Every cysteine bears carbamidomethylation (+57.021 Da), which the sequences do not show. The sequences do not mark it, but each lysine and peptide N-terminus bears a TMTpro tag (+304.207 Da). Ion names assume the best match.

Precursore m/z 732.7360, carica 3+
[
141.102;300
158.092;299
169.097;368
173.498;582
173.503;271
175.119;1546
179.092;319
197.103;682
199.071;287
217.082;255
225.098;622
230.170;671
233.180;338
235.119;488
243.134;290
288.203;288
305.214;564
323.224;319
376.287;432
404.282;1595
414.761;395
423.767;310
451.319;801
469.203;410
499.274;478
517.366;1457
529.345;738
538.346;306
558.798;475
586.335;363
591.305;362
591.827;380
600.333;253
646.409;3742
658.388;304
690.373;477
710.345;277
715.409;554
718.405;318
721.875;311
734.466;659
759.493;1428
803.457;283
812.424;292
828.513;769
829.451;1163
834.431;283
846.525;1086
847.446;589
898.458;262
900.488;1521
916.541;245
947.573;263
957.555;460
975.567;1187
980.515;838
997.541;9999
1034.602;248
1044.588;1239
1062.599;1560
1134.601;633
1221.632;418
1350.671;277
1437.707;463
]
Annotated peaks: {"internal-PA-CO": 141.102, "y1-NH3": 158.092, "internal-PA": 169.097, "y1": 175.119, "internal-SH-CO": 197.103, "internal-SE-H2O": 199.071, "internal-SE": 217.082, "internal-SH": 225.098, "internal-HP": 235.119, "internal-LE": 243.134, "y2": 288.203, "intact tag": 305.214, "a1": 376.287, "b1": 404.282, "internal-PANGE": 469.203, "y9++": 499.274, "b2": 517.366, "y4": 529.345, "y10-H2O++": 558.798, "b8++": 600.333, "b3": 646.409, "y5": 658.388, "y13-H2O++": 710.345, "y6": 715.409, "b4": 759.493, "y7-NH3": 812.424, "b5-H2O": 828.513, "y7": 829.451, "b13++": 834.431, "b5": 846.525, "b14++": 898.458, "y8": 900.488, "a6": 947.573, "b6-H2O": 957.555, "b6": 975.567, "y9-NH3": 980.515, "y9": 997.541, "a7": 1034.602, "b7-H2O": 1044.588, "b7": 1062.599, "y10": 1134.601, "y11": 1221.632, "y12": 1350.671, "y13": 1437.707}
Potential peptides:
1) VLELSESHPANGEQILR (almost certain, 99%)
Modifications: only the fixed ones | Formula: C89[13C]7H159N25[15N]2O31 | Calculated mass: 2195.1871 Da | Error: -0.4 ppm | Intensity explained: 83% | Bonds covered: 16 of 16 | Observed mass: 2195.186 Da

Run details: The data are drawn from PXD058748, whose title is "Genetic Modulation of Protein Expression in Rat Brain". The sample derives from Rattus norvegicus. Recorded for this sample: material: whole brain. Proteolytic enzyme: trypsin. MS instrument: Orbitrap Fusion | fragmentation: HCD.